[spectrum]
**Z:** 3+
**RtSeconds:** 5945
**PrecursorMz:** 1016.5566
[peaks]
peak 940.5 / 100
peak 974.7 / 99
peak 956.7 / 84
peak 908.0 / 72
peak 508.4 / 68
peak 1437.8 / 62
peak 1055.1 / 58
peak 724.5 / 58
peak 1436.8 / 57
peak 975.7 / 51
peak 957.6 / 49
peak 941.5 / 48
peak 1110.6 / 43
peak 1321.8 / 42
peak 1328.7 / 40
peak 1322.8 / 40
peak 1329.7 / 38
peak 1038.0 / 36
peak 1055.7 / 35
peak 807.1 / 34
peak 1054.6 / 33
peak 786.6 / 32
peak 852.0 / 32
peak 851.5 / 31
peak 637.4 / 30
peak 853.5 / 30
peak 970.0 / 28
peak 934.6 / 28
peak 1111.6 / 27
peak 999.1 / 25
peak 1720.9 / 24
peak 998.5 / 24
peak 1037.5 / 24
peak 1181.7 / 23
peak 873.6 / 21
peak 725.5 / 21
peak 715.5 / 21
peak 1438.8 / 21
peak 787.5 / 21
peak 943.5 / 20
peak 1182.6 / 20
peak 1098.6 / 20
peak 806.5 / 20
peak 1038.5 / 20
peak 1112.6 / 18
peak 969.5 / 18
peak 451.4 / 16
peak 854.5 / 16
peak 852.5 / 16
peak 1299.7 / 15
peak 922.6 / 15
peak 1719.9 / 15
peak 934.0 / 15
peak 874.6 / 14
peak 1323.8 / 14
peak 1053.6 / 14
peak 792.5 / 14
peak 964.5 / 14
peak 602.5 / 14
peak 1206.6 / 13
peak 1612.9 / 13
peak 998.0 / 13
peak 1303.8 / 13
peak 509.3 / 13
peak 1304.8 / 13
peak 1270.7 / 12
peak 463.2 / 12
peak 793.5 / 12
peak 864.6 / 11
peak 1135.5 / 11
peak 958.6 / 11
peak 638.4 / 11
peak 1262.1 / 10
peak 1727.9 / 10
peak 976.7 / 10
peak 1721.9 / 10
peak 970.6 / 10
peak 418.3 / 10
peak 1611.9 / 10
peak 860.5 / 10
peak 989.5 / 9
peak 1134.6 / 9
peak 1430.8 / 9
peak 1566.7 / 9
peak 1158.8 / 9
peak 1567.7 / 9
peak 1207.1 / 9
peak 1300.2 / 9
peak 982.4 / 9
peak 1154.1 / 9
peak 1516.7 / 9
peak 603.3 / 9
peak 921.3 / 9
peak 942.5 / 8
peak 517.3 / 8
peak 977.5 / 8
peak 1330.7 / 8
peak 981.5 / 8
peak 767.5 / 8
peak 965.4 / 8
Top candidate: (tmtpro)-ILALASTPSYDPSVFAGISESEGK(tmtpro)
Confidence in the match: firm, 99%
Theoretical neutral mass: 3046.6360 Da; Error: +3.9 ppm; Intensity explained: 63%; Organism: Streptomyces formicae; Observed mass: 3046.648 Da; Residues the ladder does not order: L2-A3, P8-S9, S13-V14
Peak annotations: 418.3 -> b1, 451.4 -> y1, 508.4 -> y2, 509.3 -> y2 isotope, 602.5 -> b3, 637.4 -> y3, 638.4 -> y3 isotope, 715.5 -> b4, 724.5 -> y4, 725.5 -> y4 isotope, 767.5 -> b12^2+, 786.6 -> b5, 787.5 -> b5 isotope, 806.5 -> y13^2+, 851.5 -> b14-H2O^2+, 853.5 -> y5, 854.5 -> y5 isotope, 860.5 -> b14^2+, 873.6 -> b6, 874.6 -> b6 isotope, 934.0 -> b15^2+, 940.5 -> y6, 941.5 -> y6 isotope, 956.7 -> b7-H2O, 957.6 -> b7-H2O isotope, 969.5 -> b16^2+, 974.7 -> b7, 975.7 -> b7 isotope, 998.0 -> b17^2+, 1038.0 -> y17^2+, 1053.6 -> y7, 1054.6 -> b18^2+, 1110.6 -> y8, 1111.6 -> y8 isotope, 1158.8 -> b9, 1181.7 -> y9, 1182.6 -> y9 isotope, 1270.7 -> b22^2+, 1303.8 -> b10-H2O, 1304.8 -> b10-H2O isotope, 1321.8 -> b10, 1322.8 -> b10 isotope, 1328.7 -> y10, 1329.7 -> y10 isotope, 1436.8 -> b11, 1437.8 -> b11 isotope, 1611.9 -> y13, 1719.9 -> b14

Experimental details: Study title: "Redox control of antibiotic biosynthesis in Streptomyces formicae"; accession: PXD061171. Species of origin: Streptomyces formicae. Experimental condition: material: whole-cell biomass; medium: SFM agar; time: 5 days growth. The digestion used trypsin. Peptides were fragmented with CID and the spectra were recorded on Orbitrap Eclipse. Expect fragment mass errors of up to 0.5 m/z.